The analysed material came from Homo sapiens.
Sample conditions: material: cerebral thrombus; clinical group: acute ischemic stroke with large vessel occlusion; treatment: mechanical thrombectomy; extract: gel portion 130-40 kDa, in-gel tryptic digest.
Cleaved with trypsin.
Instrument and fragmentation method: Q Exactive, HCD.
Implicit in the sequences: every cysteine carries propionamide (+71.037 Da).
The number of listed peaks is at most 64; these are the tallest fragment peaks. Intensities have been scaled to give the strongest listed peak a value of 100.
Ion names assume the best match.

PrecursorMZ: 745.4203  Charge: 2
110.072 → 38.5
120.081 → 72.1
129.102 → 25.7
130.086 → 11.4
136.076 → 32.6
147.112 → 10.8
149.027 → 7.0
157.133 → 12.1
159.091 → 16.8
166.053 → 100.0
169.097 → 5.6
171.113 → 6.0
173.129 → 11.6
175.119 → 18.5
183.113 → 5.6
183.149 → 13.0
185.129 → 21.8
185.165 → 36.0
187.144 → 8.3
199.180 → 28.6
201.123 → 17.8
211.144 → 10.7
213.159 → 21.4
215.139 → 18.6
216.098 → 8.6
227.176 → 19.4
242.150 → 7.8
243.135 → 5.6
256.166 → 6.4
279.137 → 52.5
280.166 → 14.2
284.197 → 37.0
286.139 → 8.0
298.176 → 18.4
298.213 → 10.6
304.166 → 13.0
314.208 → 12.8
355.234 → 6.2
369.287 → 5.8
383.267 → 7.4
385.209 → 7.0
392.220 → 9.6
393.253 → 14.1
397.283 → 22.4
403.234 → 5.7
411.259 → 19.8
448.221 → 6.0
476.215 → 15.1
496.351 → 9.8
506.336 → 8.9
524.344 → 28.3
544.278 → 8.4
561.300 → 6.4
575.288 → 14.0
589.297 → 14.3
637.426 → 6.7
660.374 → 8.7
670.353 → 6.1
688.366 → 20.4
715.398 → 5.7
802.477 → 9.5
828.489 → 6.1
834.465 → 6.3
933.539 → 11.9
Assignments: 166.05 y1 | 279.14 y2 | 392.22 y3 | 802.48 y7 | 213.16 b2 | 385.21 b4 | 589.30 b6 | 688.37 b7 | 215.14 y2-CH4SO | 670.35 b7-H2O | 185.17 a2 | 561.30 a6 | 660.37 a7 | 280.17 int. PIS-H2O | 286.14 int. IGD | 298.18 int. PIS | 304.17 int. FGV | 314.21 int. ISI | 411.26 int. PISI | 524.34 int. PISIL | 637.43 int. PISILI | 120.08 imm F
ID: VIGDFGVPISILIM(ox)
Posterior probability: 99%
Theoretical neutral mass: 1488.8262 Da | Error: -0.1 ppm | Intensity explained: 48% | Cleavages seen: 7 of 13 | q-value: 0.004 | Source protein: Band 3 anion transport protein (SLC4A1, P02730) | Location: 604-617 | Precursor neutral mass: 1488.826 Da | Order not shown by the fragments: V1-I2, G3-D4, F5-G6, P8-I11